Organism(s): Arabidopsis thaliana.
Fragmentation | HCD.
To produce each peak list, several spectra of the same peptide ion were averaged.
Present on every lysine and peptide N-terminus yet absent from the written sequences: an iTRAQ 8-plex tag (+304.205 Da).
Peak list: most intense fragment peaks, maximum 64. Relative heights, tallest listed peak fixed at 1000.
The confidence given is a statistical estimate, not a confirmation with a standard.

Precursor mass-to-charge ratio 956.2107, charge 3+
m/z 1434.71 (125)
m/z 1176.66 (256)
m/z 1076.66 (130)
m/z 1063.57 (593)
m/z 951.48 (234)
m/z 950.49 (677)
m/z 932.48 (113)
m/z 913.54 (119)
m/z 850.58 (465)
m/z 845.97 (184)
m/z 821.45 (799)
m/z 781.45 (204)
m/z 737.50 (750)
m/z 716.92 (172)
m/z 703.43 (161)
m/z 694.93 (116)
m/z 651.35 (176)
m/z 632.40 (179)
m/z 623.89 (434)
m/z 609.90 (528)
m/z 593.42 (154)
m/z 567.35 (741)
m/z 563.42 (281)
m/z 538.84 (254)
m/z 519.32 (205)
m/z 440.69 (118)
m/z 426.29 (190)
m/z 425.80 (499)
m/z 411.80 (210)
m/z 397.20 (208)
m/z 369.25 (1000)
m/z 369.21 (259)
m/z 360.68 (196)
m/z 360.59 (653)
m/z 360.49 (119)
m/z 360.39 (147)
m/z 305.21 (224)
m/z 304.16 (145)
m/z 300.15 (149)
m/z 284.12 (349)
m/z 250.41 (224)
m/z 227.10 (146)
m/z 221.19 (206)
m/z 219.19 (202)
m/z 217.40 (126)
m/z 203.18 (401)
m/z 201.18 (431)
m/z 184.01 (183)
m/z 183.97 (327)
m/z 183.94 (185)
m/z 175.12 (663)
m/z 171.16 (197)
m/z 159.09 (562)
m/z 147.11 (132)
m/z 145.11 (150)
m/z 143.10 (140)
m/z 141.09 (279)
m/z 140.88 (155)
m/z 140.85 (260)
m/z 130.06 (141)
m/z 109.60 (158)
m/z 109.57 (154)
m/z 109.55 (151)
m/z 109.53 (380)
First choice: KLPEGLWEEILEGLSFIER
Confidence in the match: 99%
Modifications: only the fixed ones
Monoisotopic mass: 2865.6102 Da
Backbone bonds with an ion: 14 of 18
Protein: Pyruvate, phosphate dikinase 1, chloroplastic (PPDK, O23404)
Position in protein: 148-166
Organism: Arabidopsis thaliana
What each peak is: {"W immonium": 159.09, "y1": 175.12, "int(PE)": 227.10, "int(PEG)": 284.12, "int(EGL)": 300.15, "y2": 304.16, "intact tag": 305.21, "b1++": 369.25, "int(LPEG)": 397.20, "b2++": 425.80, "b2++ M+1": 426.29, "b4++": 538.84, "b5++": 567.35, "b6++": 623.89, "y5": 651.35, "b7++": 716.92, "b1": 737.50, "b8++": 781.45, "y7": 821.45, "b9++": 845.97, "b2": 850.58, "y8-H2O": 932.48, "y8": 950.49, "y16-H2O++": 951.48, "y9": 1063.57, "b4": 1076.66, "y10": 1176.66, "y12": 1434.71}